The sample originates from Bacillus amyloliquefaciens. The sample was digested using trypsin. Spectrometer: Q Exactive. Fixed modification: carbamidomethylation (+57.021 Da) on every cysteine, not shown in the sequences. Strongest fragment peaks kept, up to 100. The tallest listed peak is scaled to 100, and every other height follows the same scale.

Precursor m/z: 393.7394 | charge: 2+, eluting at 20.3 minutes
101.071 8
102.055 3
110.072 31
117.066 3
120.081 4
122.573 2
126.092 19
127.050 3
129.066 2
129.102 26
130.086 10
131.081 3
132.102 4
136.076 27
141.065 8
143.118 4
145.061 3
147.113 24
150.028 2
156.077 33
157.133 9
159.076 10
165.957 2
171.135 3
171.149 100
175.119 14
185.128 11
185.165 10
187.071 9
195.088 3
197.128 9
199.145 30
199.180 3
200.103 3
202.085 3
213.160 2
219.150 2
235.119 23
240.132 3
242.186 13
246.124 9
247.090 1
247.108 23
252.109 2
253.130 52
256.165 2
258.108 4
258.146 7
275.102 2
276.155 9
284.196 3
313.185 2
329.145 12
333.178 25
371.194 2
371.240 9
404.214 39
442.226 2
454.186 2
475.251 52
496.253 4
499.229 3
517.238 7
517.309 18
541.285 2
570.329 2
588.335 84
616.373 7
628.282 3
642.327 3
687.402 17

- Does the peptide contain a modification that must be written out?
  No, nothing to report.

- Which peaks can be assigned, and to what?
  internal-AG-CO	101.07
imm E	102.06
internal-AG	129.07
y(1)-H2O	129.10
y(1)-NH3	130.09
y(1)	147.11
internal-IA-CO	157.13
internal-GE-CO	159.08
a(2)	171.15
internal-IA	185.13
internal-VI-CO	185.17
internal-GE	187.07
b(2)	199.15
internal-AAG	200.10
internal-VI	213.16
internal-IAA	256.17
internal-AGE	258.11
y(2)-H2O	258.15
y(2)	276.16
internal-VIA	284.20
internal-IAAG	313.19
internal-AAGE	329.15
y(3)	333.18
y(4)	404.21
y(5)	475.25
y(6)-H2O	570.33
y(6)	588.34
y(7)	687.40

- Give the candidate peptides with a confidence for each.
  {"VVIAAGEK": "99%"}

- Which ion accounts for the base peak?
  m/z 171.149, ion a(2), the first 2 residues (VV), charge 1+, minus CO.

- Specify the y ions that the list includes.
  y1, y2, y3, y4, y5, y6 and y7.

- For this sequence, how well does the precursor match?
  A theoretical m/z of 393.7396 puts the error at -0.6 ppm.

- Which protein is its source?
  Glycosyltransferase (PV946_15035, A0AAP3YH98), residues 258 to 265; number of other genes with the same peptide: 1.